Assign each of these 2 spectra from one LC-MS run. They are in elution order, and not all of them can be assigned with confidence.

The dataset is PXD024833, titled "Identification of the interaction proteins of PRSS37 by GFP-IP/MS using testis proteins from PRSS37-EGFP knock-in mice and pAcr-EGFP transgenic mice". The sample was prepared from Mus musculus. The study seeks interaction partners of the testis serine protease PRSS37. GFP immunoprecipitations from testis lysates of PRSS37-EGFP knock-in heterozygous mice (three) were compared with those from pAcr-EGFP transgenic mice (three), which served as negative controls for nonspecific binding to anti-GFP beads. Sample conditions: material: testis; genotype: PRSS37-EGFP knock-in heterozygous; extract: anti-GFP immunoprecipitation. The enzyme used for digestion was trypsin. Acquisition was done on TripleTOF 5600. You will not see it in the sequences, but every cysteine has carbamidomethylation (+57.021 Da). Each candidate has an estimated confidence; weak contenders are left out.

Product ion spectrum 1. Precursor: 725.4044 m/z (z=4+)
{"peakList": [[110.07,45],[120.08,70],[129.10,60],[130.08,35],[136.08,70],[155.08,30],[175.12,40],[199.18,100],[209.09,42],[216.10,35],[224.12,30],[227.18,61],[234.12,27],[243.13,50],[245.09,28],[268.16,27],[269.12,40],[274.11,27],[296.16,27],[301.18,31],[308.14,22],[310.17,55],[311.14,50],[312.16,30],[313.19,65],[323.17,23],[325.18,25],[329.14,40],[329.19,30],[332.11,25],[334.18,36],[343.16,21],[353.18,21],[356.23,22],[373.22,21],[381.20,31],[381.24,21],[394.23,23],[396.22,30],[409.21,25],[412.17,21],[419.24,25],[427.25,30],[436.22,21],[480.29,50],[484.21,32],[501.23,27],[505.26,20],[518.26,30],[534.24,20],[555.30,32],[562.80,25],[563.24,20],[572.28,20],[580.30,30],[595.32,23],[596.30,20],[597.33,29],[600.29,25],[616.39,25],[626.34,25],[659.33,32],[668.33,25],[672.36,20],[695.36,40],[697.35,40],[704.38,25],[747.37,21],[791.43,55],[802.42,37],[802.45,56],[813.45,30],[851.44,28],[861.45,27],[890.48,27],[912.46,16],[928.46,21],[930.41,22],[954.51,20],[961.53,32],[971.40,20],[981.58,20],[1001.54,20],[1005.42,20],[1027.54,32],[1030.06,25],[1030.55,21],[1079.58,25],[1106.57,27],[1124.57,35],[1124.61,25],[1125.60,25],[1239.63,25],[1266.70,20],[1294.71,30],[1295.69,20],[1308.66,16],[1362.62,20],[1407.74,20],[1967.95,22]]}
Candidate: LLEAQIATGGIIDPVHSHRVPVDVAYK (good)
What each peak is:
* 110.07 = imm(H)
* 130.08 = y1-NH3
* 199.18 = a2
* 227.18 = b2
* 310.17 = y2
* 312.16 = DPV internal
* 381.20 = SHR internal
* 396.22 = y7^2
* 427.25 = b4
* 480.29 = y4
* 518.26 = HSHR internal
* 555.30 = b5
* 595.32 = y5
* 704.38 = y12^2
* 791.43 = y7
* 802.45 = y14^2
* 851.44 = y15-NH3^2
* 954.51 = b10
* 1001.54 = y18^2
* 1030.06 = y19^2
* 1407.74 = y12

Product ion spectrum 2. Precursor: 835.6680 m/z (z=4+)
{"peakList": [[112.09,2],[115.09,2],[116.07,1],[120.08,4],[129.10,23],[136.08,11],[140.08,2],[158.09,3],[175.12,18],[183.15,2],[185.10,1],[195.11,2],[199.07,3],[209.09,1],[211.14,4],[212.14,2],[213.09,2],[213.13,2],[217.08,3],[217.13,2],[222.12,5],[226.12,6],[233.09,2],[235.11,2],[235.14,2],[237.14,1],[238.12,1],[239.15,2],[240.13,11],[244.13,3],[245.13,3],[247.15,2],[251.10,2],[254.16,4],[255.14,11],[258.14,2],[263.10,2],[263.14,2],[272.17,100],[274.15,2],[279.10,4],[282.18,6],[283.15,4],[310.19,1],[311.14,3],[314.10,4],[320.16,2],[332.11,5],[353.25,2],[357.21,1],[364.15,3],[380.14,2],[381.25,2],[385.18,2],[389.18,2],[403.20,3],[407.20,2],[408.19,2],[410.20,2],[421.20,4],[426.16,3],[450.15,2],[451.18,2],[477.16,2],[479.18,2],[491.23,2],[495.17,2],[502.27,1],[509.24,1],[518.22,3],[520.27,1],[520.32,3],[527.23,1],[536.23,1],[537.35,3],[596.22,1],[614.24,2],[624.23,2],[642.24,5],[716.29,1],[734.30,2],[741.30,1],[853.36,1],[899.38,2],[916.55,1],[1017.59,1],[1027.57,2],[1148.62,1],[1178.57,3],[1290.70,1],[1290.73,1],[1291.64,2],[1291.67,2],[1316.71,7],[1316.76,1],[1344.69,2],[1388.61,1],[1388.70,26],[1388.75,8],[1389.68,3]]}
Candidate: EKYDTDFYVLDKYPLAVRPFYTMPDPR (tentative)
What each peak is:
* 120.08 = imm(F)
* 136.08 = imm(Y)
* 158.09 = y1-NH3
* 175.12 = y1
* 183.15 = PL-CO internal
* 185.10 = y3-H2O^2
* 199.07 = DT-H2O internal
* 211.14 = PL internal
* 213.09 = PD internal
* 217.08 = DT internal
* 217.13 = PF-CO internal
* 235.11 = DF-CO internal
* 235.14 = YV-CO internal
* 240.13 = b2-H2O
* 244.13 = DK internal
* 245.13 = PF internal
* 251.10 = YD-CO internal
* 254.16 = y2-H2O
* 255.14 = y2-NH3
* 258.14 = b2
* 263.10 = DF internal
* 263.14 = YV internal
* 272.17 = y2
* 279.10 = YD internal
* 282.18 = PLA internal
* 283.15 = FY-CO internal
* 311.14 = FY internal
* 314.10 = DTD-H2O internal
* 332.11 = DTD internal
* 357.21 = LDK internal
* 364.15 = TDF internal
* 380.14 = YDT internal
* 381.25 = PLAV internal
* 403.20 = b3-H2O
* 408.19 = PFY internal
* 410.20 = FYV internal
* 421.20 = b3
* 426.16 = DFY internal
* 479.18 = DTDF internal
* 495.17 = YDTD internal
* 509.24 = PFYT internal
* 518.22 = b4-H2O
* 520.27 = LDKY internal
* 536.23 = b4
* 537.35 = PLAVR internal
* 734.30 = b6-H2O
* 899.38 = b7